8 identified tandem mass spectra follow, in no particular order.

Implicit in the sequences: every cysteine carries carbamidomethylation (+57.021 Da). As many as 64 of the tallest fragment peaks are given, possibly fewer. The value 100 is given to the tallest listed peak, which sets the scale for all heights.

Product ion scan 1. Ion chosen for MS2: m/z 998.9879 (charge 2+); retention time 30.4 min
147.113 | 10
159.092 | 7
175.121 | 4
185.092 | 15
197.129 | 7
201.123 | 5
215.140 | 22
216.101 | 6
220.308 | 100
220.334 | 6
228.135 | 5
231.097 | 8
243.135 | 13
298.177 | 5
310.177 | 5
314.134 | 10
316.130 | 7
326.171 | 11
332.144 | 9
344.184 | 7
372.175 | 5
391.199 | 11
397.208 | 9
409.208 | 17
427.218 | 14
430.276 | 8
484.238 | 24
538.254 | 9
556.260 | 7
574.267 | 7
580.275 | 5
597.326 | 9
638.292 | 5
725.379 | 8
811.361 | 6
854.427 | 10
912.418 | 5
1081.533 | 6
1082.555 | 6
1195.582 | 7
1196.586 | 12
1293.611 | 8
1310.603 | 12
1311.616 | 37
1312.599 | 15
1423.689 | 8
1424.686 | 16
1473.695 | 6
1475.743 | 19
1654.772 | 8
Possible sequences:
1. ELTTEIDNNIEQISSYK 99%
Theoretical neutral mass: 1995.9637 Da; Bonds covered: 13 of 16; Order taken from the database: E1-L2, T4-E5, N9-I10
Marked peaks: [(147.113, "y1"), (215.140, "a2"), (243.135, "b2"), (310.177, "y2"), (314.134, "int TTE-H2O"), (326.171, "b3-H2O"), (332.144, "int TTE"), (344.184, "b3"), (397.208, "y3"), (427.218, "b4-H2O"), (484.238, "y4"), (556.260, "b5-H2O"), (574.267, "b5"), (597.326, "y5"), (725.379, "y6"), (854.427, "y7"), (1081.533, "y9"), (1195.582, "y10"), (1293.611, "y11-NH3"), (1310.603, "y11"), (1423.689, "y12")]

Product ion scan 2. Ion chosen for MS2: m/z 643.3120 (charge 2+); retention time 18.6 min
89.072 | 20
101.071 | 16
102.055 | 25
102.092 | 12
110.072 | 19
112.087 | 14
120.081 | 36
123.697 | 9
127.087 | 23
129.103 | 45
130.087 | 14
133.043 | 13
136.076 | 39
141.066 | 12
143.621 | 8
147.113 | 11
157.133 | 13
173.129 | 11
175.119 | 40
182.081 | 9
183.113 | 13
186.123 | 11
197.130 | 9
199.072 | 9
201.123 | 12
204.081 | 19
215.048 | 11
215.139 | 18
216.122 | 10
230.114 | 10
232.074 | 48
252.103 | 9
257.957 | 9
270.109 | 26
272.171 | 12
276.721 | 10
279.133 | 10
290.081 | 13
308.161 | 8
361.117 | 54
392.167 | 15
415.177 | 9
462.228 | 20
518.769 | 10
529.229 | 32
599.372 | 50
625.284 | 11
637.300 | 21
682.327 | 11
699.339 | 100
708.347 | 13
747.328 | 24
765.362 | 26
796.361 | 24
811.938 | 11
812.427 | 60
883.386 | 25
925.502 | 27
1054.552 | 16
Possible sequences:
1. ACELLGLHCGR 99%
Theoretical neutral mass: 1284.6067 Da; Bonds covered: 7 of 10; Order taken from the database: A1-C2, G6-L7, C9-G10
Marked peaks: [(102.055, "E immonium"), (110.072, "H immonium"), (112.087, "R-NH3 immonium"), (133.043, "C(cam) immonium"), (175.119, "y1"), (204.081, "a2"), (232.074, "b2"), (361.117, "b3"), (392.167, "y3"), (518.769, "y9-H2O²⁺"), (529.229, "y4"), (625.284, "y5-NH3"), (699.339, "y6"), (812.427, "y7"), (925.502, "y8"), (1054.552, "y9")]

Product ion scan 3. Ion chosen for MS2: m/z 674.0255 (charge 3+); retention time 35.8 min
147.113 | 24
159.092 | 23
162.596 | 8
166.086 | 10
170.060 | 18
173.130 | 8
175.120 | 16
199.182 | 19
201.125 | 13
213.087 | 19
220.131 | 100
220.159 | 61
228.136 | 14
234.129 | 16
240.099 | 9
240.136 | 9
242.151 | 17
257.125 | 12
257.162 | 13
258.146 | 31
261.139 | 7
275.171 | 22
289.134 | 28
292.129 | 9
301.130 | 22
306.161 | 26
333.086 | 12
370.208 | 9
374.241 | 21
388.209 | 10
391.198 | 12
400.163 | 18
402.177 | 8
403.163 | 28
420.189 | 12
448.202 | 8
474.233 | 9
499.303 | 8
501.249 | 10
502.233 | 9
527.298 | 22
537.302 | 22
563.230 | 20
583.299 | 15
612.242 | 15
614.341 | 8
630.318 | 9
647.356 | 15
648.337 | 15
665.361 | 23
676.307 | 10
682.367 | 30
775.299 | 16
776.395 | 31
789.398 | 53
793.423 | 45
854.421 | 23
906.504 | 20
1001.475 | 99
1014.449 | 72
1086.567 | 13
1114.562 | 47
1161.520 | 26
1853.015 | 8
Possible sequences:
1. LIYHFDPDIIQQYVQK 99%
Theoretical neutral mass: 2019.0466 Da; Bonds covered: 10 of 15; Order taken from the database: L1-H4, F5-D6, P7-D8
Marked peaks: [(147.113, "y1"), (199.182, "a2"), (257.162, "y2-H2O"), (258.146, "y2-NH3"), (275.171, "y2"), (370.208, "int IQQ"), (374.241, "y3"), (391.198, "int QYV"), (400.163, "int HFD"), (420.189, "int QQY"), (448.202, "int YHF"), (499.303, "a4"), (527.298, "b4"), (537.302, "y4"), (563.230, "int YHFD"), (648.337, "y5-NH3"), (665.361, "y5"), (776.395, "y6-NH3"), (789.398, "b6"), (793.423, "y6"), (906.504, "y7"), (1001.475, "b8"), (1086.567, "a9"), (1114.562, "b9")]

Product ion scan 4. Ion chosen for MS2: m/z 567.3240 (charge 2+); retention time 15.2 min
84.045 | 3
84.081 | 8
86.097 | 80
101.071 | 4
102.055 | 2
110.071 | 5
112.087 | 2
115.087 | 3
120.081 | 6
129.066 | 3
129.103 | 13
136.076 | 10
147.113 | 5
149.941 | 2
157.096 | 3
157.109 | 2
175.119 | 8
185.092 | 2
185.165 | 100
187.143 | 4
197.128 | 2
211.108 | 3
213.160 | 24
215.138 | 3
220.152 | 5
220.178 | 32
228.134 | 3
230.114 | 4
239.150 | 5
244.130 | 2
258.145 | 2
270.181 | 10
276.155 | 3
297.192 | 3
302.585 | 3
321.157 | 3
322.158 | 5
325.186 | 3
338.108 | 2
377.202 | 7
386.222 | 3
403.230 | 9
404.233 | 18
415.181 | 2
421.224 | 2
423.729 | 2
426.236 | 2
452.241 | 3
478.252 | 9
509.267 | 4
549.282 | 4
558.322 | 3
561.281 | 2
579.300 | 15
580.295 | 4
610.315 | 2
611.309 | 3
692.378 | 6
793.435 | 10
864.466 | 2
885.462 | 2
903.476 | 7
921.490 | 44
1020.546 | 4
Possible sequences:
1. LVGATITTTEK 99%
Theoretical neutral mass: 1132.6340 Da; Bonds covered: 10 of 10; Order taken from the database: none
Marked peaks: [(84.045, "E-H2O immonium"), (84.081, "K-NH3 immonium"), (86.097, "L/I immonium"), (101.071, "int GA-CO"), (102.055, "E immonium"), (129.066, "int GA"), (129.103, "y1-H2O"), (147.113, "y1"), (157.096, "int VG"), (185.165, "a2"), (187.143, "int TI-CO"), (197.128, "int TI-H2O"), (213.160, "b2"), (215.138, "int TI"), (228.134, "int VGA"), (230.114, "int GAT"), (258.145, "y2-H2O"), (270.181, "b3"), (276.155, "y2"), (377.202, "y3"), (423.729, "y8-H2O²⁺"), (452.241, "y9-H2O²⁺"), (478.252, "y4"), (558.322, "p-H2O²⁺"), (561.281, "y5-H2O"), (579.300, "y5"), (692.378, "y6"), (793.435, "y7"), (864.466, "y8"), (903.476, "y9-H2O"), (921.490, "y9"), (1020.546, "y10")]

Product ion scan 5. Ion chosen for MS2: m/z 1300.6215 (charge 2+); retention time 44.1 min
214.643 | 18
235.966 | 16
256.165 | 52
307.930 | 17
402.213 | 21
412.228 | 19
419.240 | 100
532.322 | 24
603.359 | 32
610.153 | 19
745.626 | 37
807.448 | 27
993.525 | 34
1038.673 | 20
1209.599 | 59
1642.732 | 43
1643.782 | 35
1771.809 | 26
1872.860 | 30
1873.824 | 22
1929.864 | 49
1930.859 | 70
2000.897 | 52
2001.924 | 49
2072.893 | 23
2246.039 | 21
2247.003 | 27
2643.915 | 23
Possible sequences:
1. AALVSSAAGTEGNFDSEWGFALPFR 99%
Theoretical neutral mass: 2599.2343 Da; Bonds covered: 12 of 24; Order taken from the database: A1-L3, S5-A7, E11-D15, S16-E17, G19-F20, P23-R25
Marked peaks: [(256.165, "b3"), (402.213, "y3-NH3"), (419.240, "y3"), (532.322, "y4"), (603.359, "y5"), (807.448, "y7"), (993.525, "y8"), (1209.599, "y10"), (1771.809, "y15"), (1872.860, "y16"), (1929.864, "y17"), (1930.859, "y17 iso1"), (2000.897, "y18"), (2246.039, "y21")]

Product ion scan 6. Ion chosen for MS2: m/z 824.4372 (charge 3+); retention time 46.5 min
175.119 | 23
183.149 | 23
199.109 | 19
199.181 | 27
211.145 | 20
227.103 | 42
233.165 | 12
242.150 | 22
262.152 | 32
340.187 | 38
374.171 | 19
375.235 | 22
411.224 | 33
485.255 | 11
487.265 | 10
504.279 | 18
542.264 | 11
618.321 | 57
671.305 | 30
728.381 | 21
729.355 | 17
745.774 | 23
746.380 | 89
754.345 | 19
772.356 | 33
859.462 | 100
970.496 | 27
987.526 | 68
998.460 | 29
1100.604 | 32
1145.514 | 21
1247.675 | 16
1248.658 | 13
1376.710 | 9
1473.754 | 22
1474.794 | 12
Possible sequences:
1. LLPLEAMETPEFLQLQNEISR 99%
Theoretical neutral mass: 2470.2778 Da; Bonds covered: 12 of 20; Order taken from the database: L1-T9
Marked peaks: [(175.119, "y1"), (183.149, "int LP-CO"), (199.109, "int TP"), (199.181, "a2"), (211.145, "int LP"), (227.103, "int PE"), (242.150, "int LQ"), (262.152, "y2"), (340.187, "int PLE"), (374.171, "int PEF"), (375.235, "y3"), (411.224, "int PLEA"), (485.255, "y8-H2O²⁺"), (504.279, "y4"), (542.264, "int PLEAM"), (618.321, "y5"), (671.305, "int PLEAME"), (729.355, "y6-NH3"), (746.380, "y6"), (859.462, "y7"), (970.496, "y8-NH3"), (987.526, "y8"), (1100.604, "y9"), (1247.675, "y10"), (1376.710, "y11"), (1473.754, "y12")]

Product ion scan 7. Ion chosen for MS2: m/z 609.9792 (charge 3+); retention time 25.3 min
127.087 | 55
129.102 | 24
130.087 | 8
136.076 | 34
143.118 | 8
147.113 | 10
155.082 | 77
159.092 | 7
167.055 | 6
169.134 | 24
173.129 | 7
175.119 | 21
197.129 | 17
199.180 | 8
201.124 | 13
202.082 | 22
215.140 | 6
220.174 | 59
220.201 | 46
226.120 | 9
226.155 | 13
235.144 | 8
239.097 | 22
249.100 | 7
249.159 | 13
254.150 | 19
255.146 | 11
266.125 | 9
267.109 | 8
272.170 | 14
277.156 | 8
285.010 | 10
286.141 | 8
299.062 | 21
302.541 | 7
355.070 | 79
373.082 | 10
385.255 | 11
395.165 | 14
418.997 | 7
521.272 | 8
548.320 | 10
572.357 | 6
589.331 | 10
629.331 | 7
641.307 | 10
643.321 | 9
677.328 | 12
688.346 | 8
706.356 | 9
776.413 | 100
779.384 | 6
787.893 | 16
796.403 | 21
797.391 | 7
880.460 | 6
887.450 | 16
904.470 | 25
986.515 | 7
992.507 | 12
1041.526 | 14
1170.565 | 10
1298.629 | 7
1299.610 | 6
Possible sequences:
1. GPVYLQEHQPMYLPR 99%
Theoretical neutral mass: 1826.9138 Da; Bonds covered: 12 of 14; Order taken from the database: G1-P2, P10-M11
Marked peaks: [(127.087, "a2"), (136.076, "Y immonium"), (155.082, "b2"), (169.134, "int PV-CO"), (175.119, "y1"), (197.129, "int PV"), (226.120, "int QP"), (226.155, "a3"), (249.100, "int EH-H2O"), (249.159, "int YL-CO"), (254.150, "b3"), (255.146, "y2-NH3"), (266.125, "int HQ"), (267.109, "int EH"), (272.170, "y2"), (277.156, "int YL"), (385.255, "y3"), (395.165, "int QEH"), (521.272, "y8²⁺"), (548.320, "y4"), (641.307, "y10-NH3²⁺"), (706.356, "y11²⁺"), (776.413, "y6"), (779.384, "y12-NH3²⁺"), (787.893, "y12²⁺"), (887.450, "y7-NH3"), (904.470, "y7"), (1041.526, "y8"), (1170.565, "y9"), (1298.629, "y10")]

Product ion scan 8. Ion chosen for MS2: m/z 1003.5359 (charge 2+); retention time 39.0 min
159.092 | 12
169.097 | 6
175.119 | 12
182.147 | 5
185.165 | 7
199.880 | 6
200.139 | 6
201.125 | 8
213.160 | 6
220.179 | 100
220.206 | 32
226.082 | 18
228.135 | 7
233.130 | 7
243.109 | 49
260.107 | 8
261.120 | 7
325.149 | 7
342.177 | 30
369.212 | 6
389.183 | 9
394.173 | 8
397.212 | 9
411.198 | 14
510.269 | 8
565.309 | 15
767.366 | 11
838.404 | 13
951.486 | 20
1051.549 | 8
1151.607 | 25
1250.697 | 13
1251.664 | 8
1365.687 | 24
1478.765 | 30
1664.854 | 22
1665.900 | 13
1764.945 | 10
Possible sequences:
1. NQVSVIDVTVLASDYNLR 99%
Theoretical neutral mass: 2005.0480 Da; Bonds covered: 10 of 17; Order taken from the database: N1-Q2, S4-V5, D7-V8, T9-V10, S13-D14, Y15-L17
Marked peaks: [(175.119, "y1"), (185.165, "int VI-CO"), (200.139, "int QV-CO"), (201.125, "int VT"), (213.160, "int VI"), (226.082, "b2-NH3"), (228.135, "int QV"), (243.109, "b2"), (325.149, "b3-NH3"), (342.177, "b3"), (411.198, "b4-H2O"), (510.269, "b5-H2O"), (565.309, "y4"), (767.366, "y6"), (838.404, "y7"), (951.486, "y8"), (1151.607, "y10"), (1365.687, "y12"), (1478.765, "y13")]

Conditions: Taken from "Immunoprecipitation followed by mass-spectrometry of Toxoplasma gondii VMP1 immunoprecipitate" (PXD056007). Biological source: Toxoplasma gondii RH. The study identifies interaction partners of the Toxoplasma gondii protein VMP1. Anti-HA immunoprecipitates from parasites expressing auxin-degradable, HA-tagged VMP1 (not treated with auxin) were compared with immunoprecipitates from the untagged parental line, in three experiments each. Sample details: strain: RH TIR1; material: tachyzoites grown in human foreskin fibroblasts; genotype: VMP1 auxin-inducible degron, HA-tagged; treatment: no auxin (IAA); time: 48 h post-infection; extract: anti-HA immunoprecipitate. Protease: trypsin. The instrument was Q Exactive HF, and the fragmentation method was HCD.